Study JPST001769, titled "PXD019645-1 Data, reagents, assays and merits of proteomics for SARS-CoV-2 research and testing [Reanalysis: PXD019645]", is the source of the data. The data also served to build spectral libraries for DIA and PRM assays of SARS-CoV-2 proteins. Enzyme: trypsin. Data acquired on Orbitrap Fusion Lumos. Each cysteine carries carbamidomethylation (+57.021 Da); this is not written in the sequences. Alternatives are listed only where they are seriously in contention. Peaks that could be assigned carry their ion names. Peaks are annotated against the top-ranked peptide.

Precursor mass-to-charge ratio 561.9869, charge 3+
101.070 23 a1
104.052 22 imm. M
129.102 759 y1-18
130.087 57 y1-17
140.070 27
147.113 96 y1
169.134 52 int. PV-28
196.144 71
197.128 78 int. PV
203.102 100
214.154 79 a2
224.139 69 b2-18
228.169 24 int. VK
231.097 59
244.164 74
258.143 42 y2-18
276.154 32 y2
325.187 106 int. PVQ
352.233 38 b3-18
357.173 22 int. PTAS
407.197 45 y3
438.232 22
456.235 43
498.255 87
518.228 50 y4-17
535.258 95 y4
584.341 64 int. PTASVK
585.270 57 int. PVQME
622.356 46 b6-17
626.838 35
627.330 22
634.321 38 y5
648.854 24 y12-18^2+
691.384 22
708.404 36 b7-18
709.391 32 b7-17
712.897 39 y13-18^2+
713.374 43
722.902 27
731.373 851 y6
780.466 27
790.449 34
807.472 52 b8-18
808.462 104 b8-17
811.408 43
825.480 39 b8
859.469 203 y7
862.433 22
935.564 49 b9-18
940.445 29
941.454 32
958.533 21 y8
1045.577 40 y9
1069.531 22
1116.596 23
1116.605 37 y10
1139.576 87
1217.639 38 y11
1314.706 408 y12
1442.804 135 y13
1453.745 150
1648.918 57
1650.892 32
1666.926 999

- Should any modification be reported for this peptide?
  No modification to report.

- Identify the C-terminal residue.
  Residue: lysine (K).

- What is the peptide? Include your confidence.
  #1 QLKPTASVKPVQMEK (99%)

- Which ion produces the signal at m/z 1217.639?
  Ion: y11. m/z: 1217.639. Corresponds to the last 11 residues (TASVKPVQMEK), charge 1+.

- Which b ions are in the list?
  b8.